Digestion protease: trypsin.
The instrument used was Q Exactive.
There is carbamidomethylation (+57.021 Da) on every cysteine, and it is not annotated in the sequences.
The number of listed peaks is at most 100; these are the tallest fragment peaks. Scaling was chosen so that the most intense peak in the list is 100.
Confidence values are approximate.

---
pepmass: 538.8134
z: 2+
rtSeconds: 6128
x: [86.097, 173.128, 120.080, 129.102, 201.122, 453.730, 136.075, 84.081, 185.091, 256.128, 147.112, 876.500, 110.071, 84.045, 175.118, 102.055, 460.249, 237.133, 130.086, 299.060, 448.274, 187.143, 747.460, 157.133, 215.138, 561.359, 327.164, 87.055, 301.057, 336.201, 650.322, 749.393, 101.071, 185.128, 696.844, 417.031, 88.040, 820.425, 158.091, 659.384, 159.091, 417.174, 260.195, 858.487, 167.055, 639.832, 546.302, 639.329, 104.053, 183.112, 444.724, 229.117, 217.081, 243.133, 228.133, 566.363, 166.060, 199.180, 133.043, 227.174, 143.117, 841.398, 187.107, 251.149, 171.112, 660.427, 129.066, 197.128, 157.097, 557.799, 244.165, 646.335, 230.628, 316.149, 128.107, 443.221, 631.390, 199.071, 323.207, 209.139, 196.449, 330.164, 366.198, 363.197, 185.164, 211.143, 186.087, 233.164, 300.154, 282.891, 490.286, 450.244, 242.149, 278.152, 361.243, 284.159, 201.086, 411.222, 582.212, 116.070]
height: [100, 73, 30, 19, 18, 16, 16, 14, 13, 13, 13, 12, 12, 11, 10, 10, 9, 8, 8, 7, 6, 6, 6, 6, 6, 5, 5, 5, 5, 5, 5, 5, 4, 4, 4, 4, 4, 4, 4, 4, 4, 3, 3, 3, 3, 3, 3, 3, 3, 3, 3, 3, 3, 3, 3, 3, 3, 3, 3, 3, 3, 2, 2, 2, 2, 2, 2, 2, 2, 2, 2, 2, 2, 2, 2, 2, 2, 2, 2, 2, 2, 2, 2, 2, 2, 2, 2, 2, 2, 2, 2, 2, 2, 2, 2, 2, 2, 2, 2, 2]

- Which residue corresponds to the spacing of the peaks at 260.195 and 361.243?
  The difference is 101.048, which corresponds to threonine (T), residue mass 101.048.

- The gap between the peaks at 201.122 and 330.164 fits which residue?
  Here the gap is 129.042, a match for glutamate (E) with its residue mass of 129.043.

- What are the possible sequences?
  SIESVISTLK 0.99

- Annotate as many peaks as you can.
  86.097 immonium L/I, 173.128 a2, 129.102 y1-H2O, 201.122 b2, 84.081 immonium K-NH3, 147.112 y1, 876.500 y8, 84.045 immonium E-H2O, 102.055 immonium E, 130.086 y1-NH3, 448.274 y4, 747.460 y7, 561.359 y5, 260.195 y2, 858.487 y8-H2O, 183.112 b2-H2O, 660.427 y6, 316.149 internal-ESV, 330.164 b3, 361.243 y3

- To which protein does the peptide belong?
  Dystonin (DST, A0A671WQE1), residues 1384 to 1393.

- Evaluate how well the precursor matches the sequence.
  We calculate m/z 538.8135, so the error is -0.2 ppm.